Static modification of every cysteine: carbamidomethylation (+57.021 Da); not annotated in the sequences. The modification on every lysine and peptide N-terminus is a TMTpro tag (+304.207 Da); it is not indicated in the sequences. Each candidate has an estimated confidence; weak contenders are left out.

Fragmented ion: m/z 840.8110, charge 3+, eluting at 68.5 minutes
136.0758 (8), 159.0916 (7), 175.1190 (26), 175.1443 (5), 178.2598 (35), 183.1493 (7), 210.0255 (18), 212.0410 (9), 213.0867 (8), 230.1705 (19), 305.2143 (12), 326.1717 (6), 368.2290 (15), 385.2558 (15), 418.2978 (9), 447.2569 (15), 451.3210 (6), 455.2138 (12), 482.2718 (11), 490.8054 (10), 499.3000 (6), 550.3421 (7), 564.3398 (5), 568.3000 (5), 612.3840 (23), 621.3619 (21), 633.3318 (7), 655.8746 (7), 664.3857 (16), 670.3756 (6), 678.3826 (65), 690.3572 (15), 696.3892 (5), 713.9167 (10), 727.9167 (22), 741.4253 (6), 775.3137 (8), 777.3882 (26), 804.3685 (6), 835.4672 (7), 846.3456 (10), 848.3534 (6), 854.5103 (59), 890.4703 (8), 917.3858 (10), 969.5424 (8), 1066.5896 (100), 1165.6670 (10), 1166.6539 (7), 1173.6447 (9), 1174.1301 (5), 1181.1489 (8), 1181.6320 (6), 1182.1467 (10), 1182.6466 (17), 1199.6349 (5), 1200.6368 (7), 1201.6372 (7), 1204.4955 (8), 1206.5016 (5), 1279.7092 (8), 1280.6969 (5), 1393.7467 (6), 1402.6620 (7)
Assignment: KENFNNVPDLELNPIR (prob. 0.99)
PTMs: only the fixed ones
Share of listed intensity explained: 55%
Bonds covered: 12 of 15
Protein: Calcineurin B homologous protein 3 (Tesc, Q9JKL5)
Location: 44-59
Protein's organism: Mus musculus
Measured neutral mass: 2519.411 Da
Residues whose order the peaks leave open: K1-N3, P14-I15
Explained peaks: 175.12: y1 | 213.09: internal PD | 305.21: intact tag | 326.17: internal PDL | 368.23: y3-17 | 385.26: y3 | 455.21: internal PDLE | 482.27: y4-17 | 490.81: b3(2+) | 499.30: y4 | 564.34: b4(2+) | 568.30: internal PDLEL | 612.38: y5 | 621.36: b5(2+) | 678.38: b6(2+) | 727.92: b7(2+) | 741.43: y6 | 854.51: y7 | 969.54: y8 | 1066.59: y9 | 1165.67: y10 | 1173.64: b15(2+) | 1279.71: y11 | 1393.75: y12

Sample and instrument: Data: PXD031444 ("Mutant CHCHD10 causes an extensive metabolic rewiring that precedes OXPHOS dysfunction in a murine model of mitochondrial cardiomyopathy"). The origin of the sample is Mus musculus. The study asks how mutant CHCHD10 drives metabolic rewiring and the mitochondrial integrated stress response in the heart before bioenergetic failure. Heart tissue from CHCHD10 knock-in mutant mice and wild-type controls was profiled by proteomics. Conditions of this sample: material: heart. The enzyme used for digestion was trypsin. The instrument in this experiment was Orbitrap Fusion Lumos; ions were fragmented by HCD.